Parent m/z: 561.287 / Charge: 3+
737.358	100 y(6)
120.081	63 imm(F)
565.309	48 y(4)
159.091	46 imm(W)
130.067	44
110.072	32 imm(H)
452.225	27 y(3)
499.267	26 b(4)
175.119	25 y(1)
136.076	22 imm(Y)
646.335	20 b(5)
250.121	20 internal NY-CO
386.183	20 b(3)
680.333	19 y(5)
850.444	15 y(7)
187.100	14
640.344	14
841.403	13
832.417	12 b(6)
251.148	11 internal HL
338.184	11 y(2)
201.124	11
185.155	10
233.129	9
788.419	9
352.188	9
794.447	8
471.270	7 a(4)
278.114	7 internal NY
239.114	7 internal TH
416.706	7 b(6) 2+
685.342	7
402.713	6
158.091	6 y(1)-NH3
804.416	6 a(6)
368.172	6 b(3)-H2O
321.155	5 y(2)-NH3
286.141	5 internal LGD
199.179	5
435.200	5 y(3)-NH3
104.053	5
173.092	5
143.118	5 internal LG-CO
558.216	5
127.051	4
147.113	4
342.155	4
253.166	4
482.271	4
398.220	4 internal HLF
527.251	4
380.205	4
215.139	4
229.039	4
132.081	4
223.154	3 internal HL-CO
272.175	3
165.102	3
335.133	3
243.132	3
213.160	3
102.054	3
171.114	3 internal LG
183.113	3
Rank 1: FTHLFWLGDLNYR (prob. 99%)
Formula: C82H112N20O19
Explained intensity: 72%
Source protein: phosphatidylinositol-3,4,5-trisphosphate 5-phosphatase (INPP5D, A0A8V0ZTL7)
Residues: 578-590
Species: Gallus gallus
Neutral mass: 1680.839 Da

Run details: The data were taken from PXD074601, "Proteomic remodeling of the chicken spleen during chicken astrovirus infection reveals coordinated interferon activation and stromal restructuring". Source organism: Gallus gallus. Sample details: strain: specific-pathogen-free White Leghorn; material: spleen; time: 4 days post-infection. The sample was digested using trypsin. The instrument was Q Exactive.